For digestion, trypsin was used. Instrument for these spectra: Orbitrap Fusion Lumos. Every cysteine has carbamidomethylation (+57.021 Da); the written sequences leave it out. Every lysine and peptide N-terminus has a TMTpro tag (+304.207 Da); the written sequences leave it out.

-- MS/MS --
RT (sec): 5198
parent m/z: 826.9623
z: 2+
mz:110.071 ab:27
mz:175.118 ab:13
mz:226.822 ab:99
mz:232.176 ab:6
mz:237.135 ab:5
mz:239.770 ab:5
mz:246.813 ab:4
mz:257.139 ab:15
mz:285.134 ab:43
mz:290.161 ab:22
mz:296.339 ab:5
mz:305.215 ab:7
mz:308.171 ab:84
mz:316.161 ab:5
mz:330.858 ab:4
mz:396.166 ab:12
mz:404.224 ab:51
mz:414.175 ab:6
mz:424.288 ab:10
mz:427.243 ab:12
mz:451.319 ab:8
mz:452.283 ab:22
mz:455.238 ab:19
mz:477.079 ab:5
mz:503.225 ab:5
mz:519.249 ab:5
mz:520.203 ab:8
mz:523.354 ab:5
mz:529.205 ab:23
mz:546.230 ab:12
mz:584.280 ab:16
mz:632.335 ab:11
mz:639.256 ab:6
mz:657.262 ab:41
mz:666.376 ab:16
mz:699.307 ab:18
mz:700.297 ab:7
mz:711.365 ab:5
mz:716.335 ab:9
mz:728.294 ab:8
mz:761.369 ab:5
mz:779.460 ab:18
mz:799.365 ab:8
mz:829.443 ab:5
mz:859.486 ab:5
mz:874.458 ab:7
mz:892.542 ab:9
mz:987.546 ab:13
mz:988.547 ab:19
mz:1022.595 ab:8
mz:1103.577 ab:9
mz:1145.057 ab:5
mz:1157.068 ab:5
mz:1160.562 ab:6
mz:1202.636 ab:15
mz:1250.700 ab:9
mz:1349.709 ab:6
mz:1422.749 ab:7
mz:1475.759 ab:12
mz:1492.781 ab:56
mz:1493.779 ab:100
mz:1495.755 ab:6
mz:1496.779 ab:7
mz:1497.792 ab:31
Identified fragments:
y(1) 175.118
tag ion 305.215
y(3)-NH3 316.161
y(4) 404.224
a(1) 424.288
b(1) 452.283
y(5) 519.249
a(2) 523.354
y(6) 632.335
b(3) 666.376
y(7) 761.369
b(4) 779.460
y(8) 874.458
b(5) 892.542
y(9) 987.546
First choice: FVDLIEIDAASR
Chance of being right: 0.99
PTMs: only the fixed ones
Chemical formula: C68[13C]7H122N16[15N]2O23
Precursor mass error: -0.3 ppm
Bonds covered: 8 of 11
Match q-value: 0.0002
Measured neutral mass: 1651.910 Da
Order taken from the database: V2-D3, A9-S11